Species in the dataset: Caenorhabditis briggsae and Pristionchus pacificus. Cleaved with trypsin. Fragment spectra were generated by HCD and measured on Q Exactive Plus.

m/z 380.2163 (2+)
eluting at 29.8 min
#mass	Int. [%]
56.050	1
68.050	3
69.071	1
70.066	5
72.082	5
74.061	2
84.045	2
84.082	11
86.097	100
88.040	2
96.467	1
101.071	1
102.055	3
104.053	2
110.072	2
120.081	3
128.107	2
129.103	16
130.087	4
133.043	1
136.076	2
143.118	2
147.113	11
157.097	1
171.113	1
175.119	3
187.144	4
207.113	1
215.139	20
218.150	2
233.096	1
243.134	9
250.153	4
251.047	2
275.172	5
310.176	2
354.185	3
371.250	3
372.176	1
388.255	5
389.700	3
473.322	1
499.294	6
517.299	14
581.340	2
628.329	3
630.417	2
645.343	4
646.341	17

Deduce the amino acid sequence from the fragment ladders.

The uncharged mass of the precursor at m/z 380.2163 (2+) is 758.418 Da.

Series: y; read from: C-terminus; start: water plus a proton (19.018):
y1 147.113: +128.095 = K
y2 218.150: +71.037 = A
y3 275.172: +57.022 = G
y4 388.255: +113.083 = L/I
y5 517.299: +129.044 = E
y6 646.341: +129.042 = E
Final y -> MH+: 113.08 = L/I

b-ion ladder, read starting at the N-terminus, from a single proton (1.007):
b2 243.134: +242.127 = perhaps E + L/I, or K + N (order unknown)
b3 372.176: +129.042 = E

Matched peptide: LEELGAK. Calculated mass: 758.417 Da. The ladders do not distinguish L from I.

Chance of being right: 99%
Assignments:
imm(E-H2O) 84.045
imm(K-NH3) 84.082
imm(L/I) 86.097
imm(E) 102.055
y1-H2O 129.103
y1-NH3 130.087
internal LG-CO 143.118
y1 147.113
internal LG 171.113
a2 215.139
y2 218.150
b2 243.134
y3 275.172
b3 372.176
y4 388.255
y5 517.299
y6-H2O 628.329
y6 646.341